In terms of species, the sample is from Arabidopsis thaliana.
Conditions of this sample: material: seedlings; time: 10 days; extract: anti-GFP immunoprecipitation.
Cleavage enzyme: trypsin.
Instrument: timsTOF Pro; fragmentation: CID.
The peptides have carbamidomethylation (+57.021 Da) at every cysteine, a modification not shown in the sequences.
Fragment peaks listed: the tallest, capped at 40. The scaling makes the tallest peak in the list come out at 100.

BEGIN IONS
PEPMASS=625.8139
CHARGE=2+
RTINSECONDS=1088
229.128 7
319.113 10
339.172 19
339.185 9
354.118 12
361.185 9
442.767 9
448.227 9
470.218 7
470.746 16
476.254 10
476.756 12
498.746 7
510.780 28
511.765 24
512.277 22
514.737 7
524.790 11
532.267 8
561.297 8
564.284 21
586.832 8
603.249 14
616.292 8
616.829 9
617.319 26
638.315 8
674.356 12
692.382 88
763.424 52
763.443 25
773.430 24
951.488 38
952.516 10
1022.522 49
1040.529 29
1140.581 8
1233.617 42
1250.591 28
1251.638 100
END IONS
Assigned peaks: y5 at 692.382 | y6 +A at 763.424 | y8 +GM at 951.488 | y9 +A at 1022.522 | y9++ at 511.765 | y10++ +V at 561.297 | b4-H2O at 339.172 | b5-H2O at 470.218 | b7-H2O at 638.315
First choice: EVAGMAPYEKR, 99%
PTMs: none
Theoretical neutral mass: 1249.6125 Da
Mass error: +0.6 ppm
Explained intensity: 35%
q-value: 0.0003
Precursor neutral mass: 1249.613 Da
Order not shown by the fragments: G4-M5, P7-R11